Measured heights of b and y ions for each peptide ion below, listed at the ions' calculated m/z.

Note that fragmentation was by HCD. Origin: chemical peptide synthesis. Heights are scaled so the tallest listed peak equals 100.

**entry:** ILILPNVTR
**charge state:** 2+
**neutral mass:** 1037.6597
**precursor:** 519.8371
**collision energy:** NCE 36
175.119:7 y1+
227.175:81 b2+
276.167:2 y2+
293.669:16 y5++
340.259:14 b3+
350.211:2 y6++
375.235:3 y3+
489.278:5 y4+
586.331:100 y5+
699.415:46 y6+
812.499:78 y7+
925.583:12 y8+
$$$$

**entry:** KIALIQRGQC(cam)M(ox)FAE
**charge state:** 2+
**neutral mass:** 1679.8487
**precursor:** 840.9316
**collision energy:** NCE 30
148.060:18 y1+
219.098:62 y2+
242.186:32 b2+
313.223:26 b3+
366.166:18 y3+
426.307:32 b4+
504.819:6 b9++
513.201:15 y4+
539.392:29 b5+
584.835:29 b10++
628.282:3 y10++
658.352:82 b11++
667.450:9 b6+
673.232:12 y5+
731.887:76 b12++
767.405:100 b13++
776.884:9 y13++
801.291:12 y6+
823.551:26 b7+
858.312:15 y7+
880.573:15 b8+
1008.631:35 b9+
1014.413:18 y8+
1142.472:44 y9+
1168.662:18 b10+
1255.556:38 y10+
1315.697:12 b11+
1368.640:15 y11+
1439.677:26 y12+
1462.766:15 b12+
$$$$

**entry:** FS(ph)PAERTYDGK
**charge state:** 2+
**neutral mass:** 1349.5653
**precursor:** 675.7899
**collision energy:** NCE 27
147.113:7 y1+
204.134:66 y2+
315.074:9 b2+
319.161:7 y3+
518.757:100 y9++
602.256:6 y10++
739.373:8 y6+
868.416:9 y7+
939.453:10 y8+
1036.506:11 y9+
1147.446:10 b9+
$$$$

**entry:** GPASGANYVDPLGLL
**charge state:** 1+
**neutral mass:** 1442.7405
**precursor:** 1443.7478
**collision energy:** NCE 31
155.081:5 b2+
226.119:8 b3+
245.186:2 y2+
302.207:3 y3+
313.151:14 b4+
370.172:10 b5+
415.292:2 y4+
441.209:23 b6+
512.344:72 y5+
555.252:20 b7+
627.371:16 y6+
718.315:41 b8+
817.384:41 b9+
932.411:100 b10+
1029.464:5 b11+
1142.548:20 b12+
1199.569:10 b13+
1312.653:15 b14+
$$$$

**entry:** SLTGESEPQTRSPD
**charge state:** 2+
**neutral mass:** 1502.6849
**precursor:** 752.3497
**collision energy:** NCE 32
201.123:22 b2+
231.098:18 y2+
302.171:7 b3+
318.130:5 y3+
359.193:2 b4+
400.698:8 y7++
474.231:8 y4+
488.235:5 b5+
575.278:9 y5+
652.292:4 y12++
703.337:3 y6+
704.310:2 b7+
800.390:100 y7+
929.432:13 y8+
1016.464:35 y9+
1145.507:9 y10+
1186.570:4 b11+
1202.528:22 y11+
1273.602:7 b12+
1303.576:14 y12+
$$$$

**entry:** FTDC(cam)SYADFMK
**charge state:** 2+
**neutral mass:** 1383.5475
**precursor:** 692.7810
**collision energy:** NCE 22
147.113:10 y1+
249.123:51 b2+
278.153:8 y2+
425.222:7 y3+
524.181:8 b4+
540.249:10 y4+
568.723:26 y9++
611.286:13 y5+
619.247:20 y10++
774.349:23 y6+
861.381:39 y7+
1136.439:100 y9+
1237.486:20 y10+
1238.449:7 b10+
$$$$

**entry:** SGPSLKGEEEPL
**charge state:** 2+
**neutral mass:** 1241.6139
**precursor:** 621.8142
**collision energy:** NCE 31
132.102:2 y1+
229.155:100 y2+
242.114:1 b3+
442.230:3 b5+
443.219:1 b9++
507.741:2 b10++
549.787:3 y10++
556.267:2 b11++
570.325:2 b6+
756.389:4 b8+
801.399:2 y7+
885.431:8 b9+
1014.474:36 b10+
$$$$

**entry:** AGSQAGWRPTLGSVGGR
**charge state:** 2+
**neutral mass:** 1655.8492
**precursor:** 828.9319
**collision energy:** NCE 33
129.066:9 b2+
175.119:33 y1+
216.098:11 b3+
289.162:9 y3+
344.156:11 b4+
415.194:7 b5+
532.284:18 y6+
621.839:9 y12++
645.368:9 y7+
657.357:9 y13++
814.395:29 b8+
843.468:100 y9+
1125.580:6 b11+
1182.601:7 b12+
1269.633:14 b13+
1368.702:8 b14+
1482.745:14 b16+
$$$$

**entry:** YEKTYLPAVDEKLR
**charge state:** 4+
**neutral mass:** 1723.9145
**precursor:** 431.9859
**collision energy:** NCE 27
175.119:3 y1+
273.174:7 y4++
288.203:3 y2+
293.113:3 b2+
309.847:17 y8+++
330.687:1 y5++
343.163:1 b5++
380.222:5 y6++
399.705:1 b6++
415.740:10 y7++
416.298:2 y3+
421.208:1 b3+
464.267:100 y8++
520.809:2 y9++
521.291:2 y13+++
522.256:2 b4+
545.341:4 y4+
660.367:9 y5+
685.319:10 b5+
759.436:10 y6+
798.403:2 b6+
830.473:6 y7+
$$$$

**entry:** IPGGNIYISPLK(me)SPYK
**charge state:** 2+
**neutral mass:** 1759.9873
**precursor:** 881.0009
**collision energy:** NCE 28
211.144:3 b2+
407.229:8 y3+
439.230:14 b5+
494.261:9 y4+
552.314:11 b6+
715.377:12 b7+
747.422:5 y13++
775.932:10 y14++
807.948:5 b15++
824.459:100 y15++
828.461:7 b8+
846.508:14 y7+
933.540:27 y8+
1046.625:15 y9+
1209.688:28 y10+
1322.772:6 y11+
1354.773:8 b13+
1550.858:11 y14+
$$$$

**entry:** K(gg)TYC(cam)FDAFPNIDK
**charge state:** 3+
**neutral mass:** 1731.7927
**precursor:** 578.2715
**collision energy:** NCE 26
147.113:3 y1+
262.140:3 y2+
293.663:20 y5++
334.147:5 b4++
344.193:4 b2+
367.198:8 y6++
375.224:2 y3+
407.681:1 b5++
465.195:16 b6++
489.267:5 y4+
500.713:7 b7++
507.256:4 b3+
586.320:100 y5+
667.287:26 b4+
733.388:27 y6+
804.425:22 y7+
814.355:6 b5+
919.452:12 y8+
929.382:16 b6+
1000.419:36 b7+
1066.520:3 y9+
1147.488:5 b8+
$$$$